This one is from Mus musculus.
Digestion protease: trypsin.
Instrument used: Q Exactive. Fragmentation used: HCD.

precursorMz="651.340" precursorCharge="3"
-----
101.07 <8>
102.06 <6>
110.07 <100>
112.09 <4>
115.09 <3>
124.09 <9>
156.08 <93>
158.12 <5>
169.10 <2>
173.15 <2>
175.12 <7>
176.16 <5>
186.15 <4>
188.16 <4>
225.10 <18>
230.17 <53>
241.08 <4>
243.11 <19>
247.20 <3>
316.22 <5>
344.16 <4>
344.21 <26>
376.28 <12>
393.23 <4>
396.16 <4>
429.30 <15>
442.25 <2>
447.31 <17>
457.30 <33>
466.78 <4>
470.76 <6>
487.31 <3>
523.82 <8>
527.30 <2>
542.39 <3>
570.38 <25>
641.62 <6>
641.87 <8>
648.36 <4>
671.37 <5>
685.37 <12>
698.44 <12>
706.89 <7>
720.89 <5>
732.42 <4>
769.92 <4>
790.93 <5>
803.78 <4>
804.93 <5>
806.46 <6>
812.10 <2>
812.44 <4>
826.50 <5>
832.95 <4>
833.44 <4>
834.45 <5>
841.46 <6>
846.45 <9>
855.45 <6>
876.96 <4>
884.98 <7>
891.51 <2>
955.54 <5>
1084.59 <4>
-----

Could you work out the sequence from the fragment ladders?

At charge 3+, a precursor m/z of 651.340 gives a neutral mass of 1950.998 Da.

For the y series, read from the C-terminus and start from water plus a proton (19.018):
y1 156.08: +137.06 = H
y2 243.11: +87.03 = S
y3 344.16: +101.05 = T
From the last y ion to the intact peptide (MH+): 1607.85 = residues left unassigned

Reading the b ions from the N-terminus, with a proton (1.007) as the start:
b1 344.21: +343.20 = N with the terminal +229.16
b2 457.30: +113.09 = L/I
b3 570.38: +113.08 = L/I
b4 698.44: +128.06 = Q
b5 826.50: +128.06 = Q
b6 955.54: +129.04 = E
b7 1084.59: +129.05 = E

The complement of y 344.16 lies 524.26 from b 1084.59: residues left unassigned

Sequence with mass gaps: [TMT6plex]-NLLQQEE<gap 524.26>TSH. L is written for L/I.

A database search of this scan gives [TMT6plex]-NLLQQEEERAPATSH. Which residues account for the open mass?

524.26: ERAPA, 524.271 by calculation
The whole peptide comes to 1950.996 Da, against 1950.998 measured.

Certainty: high
Annotation: 156.08 -> y1, 243.11 -> y2, 344.16 -> y3, 344.21 -> b1, 457.30 -> b2, 570.38 -> b3, 698.44 -> b4, 826.50 -> b5, 955.54 -> b6, 1084.59 -> b7, 685.37 -> b9 2+, 720.89 -> b10 2+, 804.93 -> b12 2+, 855.45 -> b13 2+, 225.10 -> y2-H2O, 846.45 -> b13-H2O 2+, 316.22 -> a1, 429.30 -> a2, 542.39 -> a3, 169.10 -> int AP, 101.07 -> immonium Q, 102.06 -> immonium E, 110.07 -> immonium H, 112.09 -> immonium R-NH3, 230.17 -> cleaved tag